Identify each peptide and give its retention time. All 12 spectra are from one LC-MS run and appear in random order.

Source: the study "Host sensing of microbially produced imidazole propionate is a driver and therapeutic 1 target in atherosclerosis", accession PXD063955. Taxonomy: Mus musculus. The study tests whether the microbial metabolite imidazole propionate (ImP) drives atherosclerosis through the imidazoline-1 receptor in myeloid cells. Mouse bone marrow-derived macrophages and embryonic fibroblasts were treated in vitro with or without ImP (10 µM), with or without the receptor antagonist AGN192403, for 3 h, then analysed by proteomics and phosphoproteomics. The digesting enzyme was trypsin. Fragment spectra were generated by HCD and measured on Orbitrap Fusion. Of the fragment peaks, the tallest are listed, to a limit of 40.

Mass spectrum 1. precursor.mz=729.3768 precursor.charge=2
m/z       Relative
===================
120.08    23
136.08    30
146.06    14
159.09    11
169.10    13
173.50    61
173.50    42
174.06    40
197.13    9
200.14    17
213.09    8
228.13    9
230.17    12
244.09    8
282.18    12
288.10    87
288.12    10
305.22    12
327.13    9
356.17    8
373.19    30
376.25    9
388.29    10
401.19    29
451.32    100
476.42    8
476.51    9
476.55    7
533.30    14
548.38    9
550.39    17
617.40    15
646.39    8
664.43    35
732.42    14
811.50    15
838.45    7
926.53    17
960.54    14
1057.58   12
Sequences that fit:
1) [+42.0106]-MNIMDFNVK[+304.2071] | firm, 99%
Peak identities: y1 = 451.32, y2 = 550.39, y3 = 664.43, y4 = 811.50, y5 = 926.53, y6 = 1057.58, b1 = 174.06, b2 = 288.10, b3 = 401.19, a1 = 146.06, a3 = 373.19, int NI-CO = 200.14, int NI = 228.13, Imm-F = 120.08, tag ion = 305.22
RT (min): 294.5

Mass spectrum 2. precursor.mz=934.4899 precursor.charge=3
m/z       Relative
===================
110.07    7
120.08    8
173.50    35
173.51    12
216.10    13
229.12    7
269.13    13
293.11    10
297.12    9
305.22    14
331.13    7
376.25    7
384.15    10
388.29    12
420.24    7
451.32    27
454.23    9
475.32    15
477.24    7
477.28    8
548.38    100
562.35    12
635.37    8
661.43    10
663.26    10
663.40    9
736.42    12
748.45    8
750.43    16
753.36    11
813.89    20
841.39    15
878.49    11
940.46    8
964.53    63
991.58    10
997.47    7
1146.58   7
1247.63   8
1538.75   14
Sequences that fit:
1) [+304.2071]-AVSVSTDPSGC[+57.0215]NFAILQSDPK[+304.2071] | firm, 99%
Peak identities: y1 = 451.32, y2 = 548.38, y3 = 663.40, y4 = 750.43, y5 = 878.49, y6 = 991.58, b1 = 376.25, b2 = 475.32, b3 = 562.35, b4 = 661.43, b5 = 748.45, b7 = 964.53, int QS = 216.10, int QSD = 331.13, int PSGC[+57.0215]NF = 663.26, Imm-F = 120.08, tag ion = 305.22
RT (min): 206.7

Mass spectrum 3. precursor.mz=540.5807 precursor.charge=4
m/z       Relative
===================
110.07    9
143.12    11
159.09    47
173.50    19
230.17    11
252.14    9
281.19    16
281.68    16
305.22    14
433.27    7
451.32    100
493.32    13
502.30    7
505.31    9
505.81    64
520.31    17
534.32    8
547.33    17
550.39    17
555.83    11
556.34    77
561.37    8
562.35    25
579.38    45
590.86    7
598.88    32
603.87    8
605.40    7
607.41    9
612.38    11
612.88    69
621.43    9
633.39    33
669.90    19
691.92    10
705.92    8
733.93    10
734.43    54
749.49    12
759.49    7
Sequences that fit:
1) [+304.2071]-K[+304.2071]SADTLWGIQK[+304.2071] | firm, 99%
Peak identities: y1 = 451.32, y2 = 579.38, y4 = 749.49, b4²⁺ = 505.81, b5²⁺ = 556.34, b6²⁺ = 612.88, b7²⁺ = 705.92, b8²⁺ = 734.43, y2-H2O = 561.37, y2-NH3 = 562.35, y2-NH3²⁺ = 281.68, b5-H2O²⁺ = 547.33, b6-H2O²⁺ = 603.87, Imm-W = 159.09, tag ion = 305.22
RT (min): 130.1

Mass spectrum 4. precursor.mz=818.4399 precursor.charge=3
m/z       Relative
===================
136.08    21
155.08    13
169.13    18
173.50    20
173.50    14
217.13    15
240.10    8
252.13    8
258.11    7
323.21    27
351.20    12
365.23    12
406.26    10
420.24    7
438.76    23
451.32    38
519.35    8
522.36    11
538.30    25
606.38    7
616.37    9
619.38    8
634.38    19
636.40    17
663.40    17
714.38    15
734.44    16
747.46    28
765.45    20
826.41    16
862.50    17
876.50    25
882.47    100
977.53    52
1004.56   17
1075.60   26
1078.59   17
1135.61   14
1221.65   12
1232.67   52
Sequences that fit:
1) [+304.2071]-TLSGAQDPFPGPVPAPLEEAR | firm, 99%
Peak identities: y6 = 714.38, y8 = 882.47, y10 = 1078.59, y11 = 1135.61, y12 = 1232.67, b1 = 406.26, b2 = 519.35, b3 = 606.38, b4 = 663.40, b5 = 734.44, b6 = 862.50, b7 = 977.53, b9 = 1221.65, int PG = 155.08, int PGP = 252.13, int PGPV = 351.20
Probably mixed in: [+304.2071]-DLTLEQAYSYTVENAK[+304.2071], 3+, precursor 818.44. Ions: y1 = 451.32, y2 = 522.36, b3 = 634.38, y3 = 636.40, b4 = 747.46, y4 = 765.45, b5 = 876.50, b6 = 1004.56, b7 = 1075.60
RT (min): 228.4

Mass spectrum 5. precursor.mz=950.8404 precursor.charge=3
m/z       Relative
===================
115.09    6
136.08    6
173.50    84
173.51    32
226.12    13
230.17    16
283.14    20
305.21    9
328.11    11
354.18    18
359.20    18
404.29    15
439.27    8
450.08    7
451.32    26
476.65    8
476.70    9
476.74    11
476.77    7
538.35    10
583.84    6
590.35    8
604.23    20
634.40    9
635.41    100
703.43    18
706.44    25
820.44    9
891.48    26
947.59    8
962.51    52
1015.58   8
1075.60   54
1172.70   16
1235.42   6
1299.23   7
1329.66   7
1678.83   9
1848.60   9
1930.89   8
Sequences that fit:
1) [+304.2071]-VGETEAALPDDFEPQGALAPSK[+304.2071] | firm, 99%
Peak identities: y1 = 451.32, y2 = 538.35, y3 = 635.41, y4 = 706.44, y7 = 947.59, y9 = 1172.70, b1 = 404.29, b3 = 590.35, b5 = 820.44, b6 = 891.48, b7 = 962.51, b8 = 1075.60, b13 = 1678.83, int PQ = 226.12, int PQG = 283.14, int PDD = 328.11, int PQGA = 354.18, int PDDFE = 604.23, tag ion = 305.21
RT (min): 221.7

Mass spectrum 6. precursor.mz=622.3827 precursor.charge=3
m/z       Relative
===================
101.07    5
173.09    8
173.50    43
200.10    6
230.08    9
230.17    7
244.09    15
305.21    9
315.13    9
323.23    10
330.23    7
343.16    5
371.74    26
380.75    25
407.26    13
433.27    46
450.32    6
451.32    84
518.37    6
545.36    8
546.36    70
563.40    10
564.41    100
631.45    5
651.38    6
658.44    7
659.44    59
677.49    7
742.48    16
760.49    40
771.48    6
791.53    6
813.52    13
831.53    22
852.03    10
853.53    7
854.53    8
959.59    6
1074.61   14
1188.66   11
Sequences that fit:
1) [+304.2071]-QIITAQDNIIK[+304.2071] | firm, 99%
Peak identities: y1 = 451.32, y2 = 564.41, y3 = 677.49, y4 = 791.53, b1 = 433.27, b2 = 546.36, b3 = 659.44, b4 = 760.49, b5 = 831.53, b6 = 959.59, b7 = 1074.61, b8 = 1188.66, b4-H2O = 742.48, b5-H2O = 813.52, a2 = 518.37, a3 = 631.45, int TA = 173.09, int AQ = 200.10, int DN = 230.08, int QD = 244.09, int AQD = 315.13, int DNI = 343.16, Imm-Q = 101.07, tag ion = 305.21
RT (min): 147.0

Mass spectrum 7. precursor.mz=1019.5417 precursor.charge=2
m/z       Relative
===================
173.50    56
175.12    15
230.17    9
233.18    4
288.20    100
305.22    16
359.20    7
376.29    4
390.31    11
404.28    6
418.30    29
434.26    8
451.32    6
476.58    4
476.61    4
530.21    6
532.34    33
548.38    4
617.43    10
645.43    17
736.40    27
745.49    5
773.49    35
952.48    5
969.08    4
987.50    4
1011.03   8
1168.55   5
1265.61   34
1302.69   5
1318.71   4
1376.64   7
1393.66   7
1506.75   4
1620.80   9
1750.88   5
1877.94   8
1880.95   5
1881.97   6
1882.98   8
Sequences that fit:
1) [+304.2071]-LNIQPSETDYAVDIR | firm, 99%
Peak identities: y1 = 175.12, y2 = 288.20, y6 = 736.40, y8 = 952.48, y10 = 1168.55, y11 = 1265.61, y12 = 1393.66, y13 = 1506.75, y14 = 1620.80, b1 = 418.30, b2 = 532.34, b3 = 645.43, b4 = 773.49, b9 = 1302.69, b13 = 1750.88, y12-NH3 = 1376.64, a1 = 390.31, a3 = 617.43, a4 = 745.49, parent-NH3²⁺ = 1011.03, int PSETD = 530.21, tag ion = 305.22
RT (min): 178.7

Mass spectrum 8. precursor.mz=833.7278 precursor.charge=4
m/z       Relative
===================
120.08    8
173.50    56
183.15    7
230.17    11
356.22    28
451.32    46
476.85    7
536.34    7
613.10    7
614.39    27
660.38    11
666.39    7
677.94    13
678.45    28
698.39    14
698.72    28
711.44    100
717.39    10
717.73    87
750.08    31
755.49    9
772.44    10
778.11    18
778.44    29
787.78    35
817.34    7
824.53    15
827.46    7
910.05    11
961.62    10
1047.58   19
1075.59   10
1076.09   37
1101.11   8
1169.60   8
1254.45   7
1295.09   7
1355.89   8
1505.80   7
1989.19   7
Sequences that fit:
1) [+304.2071]-K[+304.2071]K[+304.2071]GEPGPPDC[+57.0215]DGPLFLPYK[+304.2071] | firm, 99%
Peak identities: y1 = 451.32, y2 = 614.39, y3 = 711.44, y3²⁺ = 356.22, y4 = 824.53, b4 = 1355.89, b4²⁺ = 678.45, b6²⁺ = 755.49, b7³⁺ = 536.34, b9²⁺ = 910.05, b10³⁺ = 660.38, b11²⁺ = 1047.58, b11³⁺ = 698.72, b12²⁺ = 1076.09, b12³⁺ = 717.73, b13³⁺ = 750.08, b14³⁺ = 787.78, Imm-F = 120.08
RT (min): 153.5

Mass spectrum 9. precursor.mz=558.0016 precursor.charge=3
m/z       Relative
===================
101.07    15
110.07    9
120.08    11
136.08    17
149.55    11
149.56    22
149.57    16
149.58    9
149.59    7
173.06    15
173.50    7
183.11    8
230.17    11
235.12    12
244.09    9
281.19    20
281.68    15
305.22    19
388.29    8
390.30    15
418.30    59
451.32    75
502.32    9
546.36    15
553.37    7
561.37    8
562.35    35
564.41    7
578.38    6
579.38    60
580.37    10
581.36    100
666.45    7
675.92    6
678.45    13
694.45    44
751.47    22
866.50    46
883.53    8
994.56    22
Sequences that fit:
1) [+304.2071]-IYIGDQVQK[+304.2071] | firm, 99%
Peak identities: y1 = 451.32, y2 = 579.38, y3 = 678.45, b1 = 418.30, b2 = 581.36, b3 = 694.45, b4 = 751.47, b5 = 866.50, b6 = 994.56, y2-H2O = 561.37, y2-NH3 = 562.35, y2-NH3²⁺ = 281.68, a1 = 390.30, a2 = 553.37, a3 = 666.45, int GD = 173.06, int DQ = 244.09, Imm-Q = 101.07, Imm-Y = 136.08, tag ion = 305.22
RT (min): 125.8

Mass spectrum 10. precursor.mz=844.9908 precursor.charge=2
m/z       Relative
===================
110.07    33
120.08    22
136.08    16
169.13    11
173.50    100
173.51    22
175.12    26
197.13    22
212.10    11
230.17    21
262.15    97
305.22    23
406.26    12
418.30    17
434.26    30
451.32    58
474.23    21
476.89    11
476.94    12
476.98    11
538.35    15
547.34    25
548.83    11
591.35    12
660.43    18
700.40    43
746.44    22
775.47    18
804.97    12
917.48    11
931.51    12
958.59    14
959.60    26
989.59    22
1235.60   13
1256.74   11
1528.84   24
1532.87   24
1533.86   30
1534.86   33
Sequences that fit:
1) [+304.2071]-ELLITDLLPDSR | firm, 99%
Peak identities: y1 = 175.12, y2 = 262.15, y4 = 474.23, y6 = 700.40, b1 = 434.26, b2 = 547.34, b3 = 660.43, b6 = 989.59, a1 = 406.26, tag ion = 305.22
RT (min): 281.6

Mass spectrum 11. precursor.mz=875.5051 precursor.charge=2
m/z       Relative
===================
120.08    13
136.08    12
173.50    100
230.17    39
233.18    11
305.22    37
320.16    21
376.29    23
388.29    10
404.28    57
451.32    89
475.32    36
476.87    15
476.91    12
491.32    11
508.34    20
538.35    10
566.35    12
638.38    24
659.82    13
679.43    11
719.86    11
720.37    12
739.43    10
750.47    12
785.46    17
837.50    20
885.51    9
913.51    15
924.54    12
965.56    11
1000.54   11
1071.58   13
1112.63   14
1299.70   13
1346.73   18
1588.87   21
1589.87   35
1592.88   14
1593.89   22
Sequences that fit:
1) [+304.2071]-VAYFQSALDK[+304.2071] | firm, 99%
Peak identities: y1 = 451.32, y2 = 566.35, y3 = 679.43, y4 = 750.47, y5 = 837.50, y6 = 965.56, y7 = 1112.63, y9 = 1346.73, b1 = 404.28, b2 = 475.32, b3 = 638.38, b4 = 785.46, b5 = 913.51, b6 = 1000.54, b7 = 1071.58, b9 = 1299.70, a1 = 376.29, a5 = 885.51, Imm-F = 120.08, Imm-Y = 136.08, tag ion = 305.22
RT (min): 181.5

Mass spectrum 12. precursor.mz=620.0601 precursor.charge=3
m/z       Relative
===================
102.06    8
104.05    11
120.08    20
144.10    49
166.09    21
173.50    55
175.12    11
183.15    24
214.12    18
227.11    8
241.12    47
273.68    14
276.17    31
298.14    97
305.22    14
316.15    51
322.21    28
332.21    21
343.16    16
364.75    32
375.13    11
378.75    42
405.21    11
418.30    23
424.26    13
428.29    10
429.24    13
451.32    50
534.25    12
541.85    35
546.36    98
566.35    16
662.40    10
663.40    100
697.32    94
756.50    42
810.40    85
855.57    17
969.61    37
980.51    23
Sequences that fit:
1) [+304.2071]-LQPIVNLLPDK[+304.2071] | firm, 99%
Peak identities: y1 = 451.32, y2 = 566.35, y3 = 663.40, y3²⁺ = 332.21, b1 = 418.30, b2 = 546.36, b4 = 756.50, b5 = 855.57, b6 = 969.61, int PIVN = 424.26, tag ion = 305.22
RT (min): 264.1